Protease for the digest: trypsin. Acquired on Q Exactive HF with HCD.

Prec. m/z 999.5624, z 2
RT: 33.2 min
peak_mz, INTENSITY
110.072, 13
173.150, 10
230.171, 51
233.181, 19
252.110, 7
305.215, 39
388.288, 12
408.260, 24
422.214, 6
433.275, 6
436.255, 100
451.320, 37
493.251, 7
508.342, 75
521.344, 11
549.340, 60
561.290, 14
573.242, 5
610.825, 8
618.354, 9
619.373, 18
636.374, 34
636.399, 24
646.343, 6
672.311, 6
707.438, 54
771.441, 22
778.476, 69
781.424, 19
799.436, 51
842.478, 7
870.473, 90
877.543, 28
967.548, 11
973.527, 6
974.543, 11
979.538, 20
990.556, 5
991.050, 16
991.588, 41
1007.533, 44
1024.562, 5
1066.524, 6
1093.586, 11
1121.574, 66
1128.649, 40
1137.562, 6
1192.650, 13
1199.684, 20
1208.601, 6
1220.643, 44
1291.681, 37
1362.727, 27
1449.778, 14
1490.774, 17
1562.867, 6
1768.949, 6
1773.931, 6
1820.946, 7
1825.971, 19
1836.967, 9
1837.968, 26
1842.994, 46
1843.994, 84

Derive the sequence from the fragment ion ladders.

A neutral mass of 1997.110 Da follows from the precursor at m/z 999.5624 with charge 2+.

The y series is read from the C-terminus and starts from water plus a proton (19.018):
y1 451.320: +432.302 = K(+304.21)
y2 508.342: +57.022 = G
y3 636.399: +128.057 = Q
y4 707.438: +71.039 = A
y5 778.476: +71.038 = A
y6 877.543: +99.067 = V
y7 991.588: +114.045 = N
y8 1128.649: +137.061 = H
y9 1199.684: +71.035 = A
y11 1449.778: +250.094 = a gap that fits S + Y (order open)
y12 1562.867: +113.089 = L/I
From the final y ion to the whole peptide (MH+): 435.25 = M with the terminal +304.21

b fragments, read from the N-terminus, starting with one proton (1.007):
b1 436.255: +435.248 = M with the terminal +304.21
b2 549.340: +113.085 = L/I
b3 636.374: +87.034 = S
b4 799.436: +163.062 = Y
b5 870.473: +71.037 = A
b6 1007.533: +137.060 = H
b7 1121.574: +114.041 = N
b8 1220.643: +99.069 = V
b9 1291.681: +71.038 = A
b10 1362.727: +71.046 = A
b11 1490.774: +128.047 = Q
Mass difference, last b ion to MH+ minus H2O: 489.33 = a gap that fits G + K(+304.21) (order open)

The matched peptide is (tmtpro)-MISYAHNVAAQGK(tmtpro), calculated mass 1997.101 Da. The masses do not tell L from I, so that choice is not read from the ladders.

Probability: 99%
Assigned peaks: immonium H at 110.072; internal HN at 252.110; cleaved tag at 305.215; a(1) at 408.260; internal AHNV at 422.214; b(1) at 436.255; y(1) at 451.320; y(2) at 508.342; a(2) at 521.344; b(2) at 549.340; b(7)^2 at 561.290; b(8)^2 at 610.825; y(3)-17 at 619.373; b(3) at 636.374; y(3) at 636.399; b(9)^2 at 646.343; y(4) at 707.438; a(4) at 771.441; y(5) at 778.476; b(4)-18 at 781.424; b(4) at 799.436; a(5) at 842.478; b(5) at 870.473; y(6) at 877.543; a(6) at 979.538; prec-18^2 at 990.556; prec-17^2 at 991.050; y(7) at 991.588; b(6) at 1007.533; a(7) at 1093.586; b(7) at 1121.574; y(8) at 1128.649; a(8) at 1192.650; y(9) at 1199.684; b(8) at 1220.643; b(9) at 1291.681; b(10) at 1362.727; y(11) at 1449.778; b(11) at 1490.774; y(12) at 1562.867